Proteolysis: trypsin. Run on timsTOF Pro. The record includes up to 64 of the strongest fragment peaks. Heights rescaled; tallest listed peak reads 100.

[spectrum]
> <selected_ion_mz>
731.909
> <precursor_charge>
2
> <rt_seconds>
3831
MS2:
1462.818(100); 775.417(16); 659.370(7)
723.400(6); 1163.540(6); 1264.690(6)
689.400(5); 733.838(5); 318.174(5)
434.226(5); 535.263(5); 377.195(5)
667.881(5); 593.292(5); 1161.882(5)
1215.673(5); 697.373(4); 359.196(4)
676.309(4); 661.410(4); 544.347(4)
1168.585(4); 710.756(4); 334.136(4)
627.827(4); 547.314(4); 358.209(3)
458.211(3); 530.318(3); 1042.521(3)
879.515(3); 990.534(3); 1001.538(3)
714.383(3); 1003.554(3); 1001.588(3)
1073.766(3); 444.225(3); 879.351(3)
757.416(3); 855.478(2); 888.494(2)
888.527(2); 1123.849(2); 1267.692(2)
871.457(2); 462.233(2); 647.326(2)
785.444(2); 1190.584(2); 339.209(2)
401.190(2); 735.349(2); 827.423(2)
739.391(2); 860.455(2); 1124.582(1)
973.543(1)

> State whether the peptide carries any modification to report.
The answer is no.

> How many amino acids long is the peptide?
Residues: 13.

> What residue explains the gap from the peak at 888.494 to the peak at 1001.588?
With a residue mass of 113.084, leucine or isoleucine (L/I) matches the gap of 113.094.

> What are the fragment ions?
  775.42 y7
  888.49 y8
  1001.59 y9
  462.23 b4
  785.44 b7
  973.54 b9
  1215.67 b11
  359.20 y3-H2O
  757.42 y7-H2O
  444.23 b4-H2O
  723.40 p-NH3²⁺
  1462.82 p

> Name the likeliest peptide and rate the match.
- KADFLLPTSLETK | 99%

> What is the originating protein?
Uncharacterized protein (Fjoh_0344, A5FN39), residues 168 to 180.

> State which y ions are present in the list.
y7, y8 and y9.

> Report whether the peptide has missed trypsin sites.
The missed-cleavage count is 1, with no cut after K1.